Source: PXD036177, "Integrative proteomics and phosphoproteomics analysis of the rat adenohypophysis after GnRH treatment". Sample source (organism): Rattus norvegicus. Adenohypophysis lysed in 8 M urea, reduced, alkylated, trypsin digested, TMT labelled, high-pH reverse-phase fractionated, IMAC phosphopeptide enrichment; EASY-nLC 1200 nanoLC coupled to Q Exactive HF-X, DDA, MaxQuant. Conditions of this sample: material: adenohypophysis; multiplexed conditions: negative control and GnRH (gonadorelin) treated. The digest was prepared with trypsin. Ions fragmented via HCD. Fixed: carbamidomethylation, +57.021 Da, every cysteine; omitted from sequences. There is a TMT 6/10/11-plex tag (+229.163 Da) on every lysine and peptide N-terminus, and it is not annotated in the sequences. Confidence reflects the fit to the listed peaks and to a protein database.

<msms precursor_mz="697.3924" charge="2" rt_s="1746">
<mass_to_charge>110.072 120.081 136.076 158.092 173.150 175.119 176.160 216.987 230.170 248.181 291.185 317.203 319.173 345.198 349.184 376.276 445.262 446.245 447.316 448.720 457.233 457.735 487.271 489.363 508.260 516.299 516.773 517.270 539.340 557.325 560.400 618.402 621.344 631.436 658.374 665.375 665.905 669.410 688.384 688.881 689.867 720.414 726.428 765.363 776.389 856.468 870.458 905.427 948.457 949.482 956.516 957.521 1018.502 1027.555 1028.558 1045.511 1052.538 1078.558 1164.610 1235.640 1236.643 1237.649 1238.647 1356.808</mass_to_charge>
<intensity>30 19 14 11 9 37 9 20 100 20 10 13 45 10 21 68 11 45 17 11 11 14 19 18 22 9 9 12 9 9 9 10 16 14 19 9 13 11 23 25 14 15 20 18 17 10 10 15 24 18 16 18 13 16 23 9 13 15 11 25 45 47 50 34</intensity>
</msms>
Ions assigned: 376.276 = y1 +K; 489.363 = y2 +L; 618.402 = y3 +E; 317.203 = b1 +S; 445.262 = b2 +Q; 516.299 = b3 +A; 776.389 = b5 +ME; 905.427 = b6 +E; 1018.502 = b7 +L; 688.384 = precursor-H2O++; 688.881 = precursor-NH3++; 230.170 = whole tag
Call: SQAMEELK
Match confidence: 0.99
Bond coverage: 6 of 7
Protein's organism: Rattus norvegicus
Residues the ladder does not order: M4-E5